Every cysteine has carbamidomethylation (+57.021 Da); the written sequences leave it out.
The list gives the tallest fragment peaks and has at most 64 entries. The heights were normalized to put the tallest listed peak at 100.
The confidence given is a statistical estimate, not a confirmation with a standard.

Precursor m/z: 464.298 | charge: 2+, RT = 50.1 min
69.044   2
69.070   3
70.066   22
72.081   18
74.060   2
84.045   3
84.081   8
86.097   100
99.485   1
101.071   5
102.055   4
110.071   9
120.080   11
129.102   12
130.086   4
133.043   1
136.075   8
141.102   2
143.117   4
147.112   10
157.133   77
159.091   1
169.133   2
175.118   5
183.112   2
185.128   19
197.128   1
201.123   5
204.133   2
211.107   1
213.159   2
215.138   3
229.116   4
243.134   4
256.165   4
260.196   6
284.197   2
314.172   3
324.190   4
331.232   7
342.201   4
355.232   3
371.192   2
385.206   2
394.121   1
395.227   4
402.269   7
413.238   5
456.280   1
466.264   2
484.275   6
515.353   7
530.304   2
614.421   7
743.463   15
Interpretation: AIEVLAALK
Confidence in the match: near certain
Also possible: none found
Calculated mass: 926.5801 Da
Explained intensity: 78%
Cleavages seen: 7 of 8
Protein match: Uncharacterized protein (PTTT1_LOCUS11823, A0A8J9S2T8)
Position in protein: 129-137
Taxon: Phaeodactylum tricornutum
Precursor neutral mass: 926.581 Da
Residues the ladder does not order: A1-I2
Labelled peaks: 86.097 (immonium L/I) | 157.133 (a(2)) | 185.128 (b(2)) | 72.081 (immonium V) | 743.463 (y(7)) | 129.102 (y(1)-H2O) | 147.112 (y(1)) | 84.081 (immonium K-NH3) | 402.269 (y(4)) | 331.232 (y(3)) | 515.353 (y(5)) | 614.421 (y(6)) | 260.196 (y(2)) | 413.238 (b(4)) | 201.123 (int(EV-CO)) | 243.134 (int(IE)) | 342.201 (int(IEV)) | 324.190 (int(IEV-H2O)) | 130.086 (y(1)-NH3) | 229.116 (int(EV)) | 102.055 (immonium E) | 256.165 (int(LAA)) | 395.227 (b(4)-H2O) | 215.138 (int(IE-CO)) | 314.172 (b(3)) | 84.045 (immonium E-H2O) | 355.232 (int(VLAA)) | 284.197 (int(VLA)) | 213.159 (int(VL)) | 211.107 (int(EV-H2O))

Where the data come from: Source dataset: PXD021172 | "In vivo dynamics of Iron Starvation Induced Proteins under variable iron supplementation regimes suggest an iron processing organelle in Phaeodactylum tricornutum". The sample derives from Phaeodactylum tricornutum. Conditions of this sample: material: cells. Enzyme used for proteolysis: trypsin. The measurements were made on Q Exactive Plus.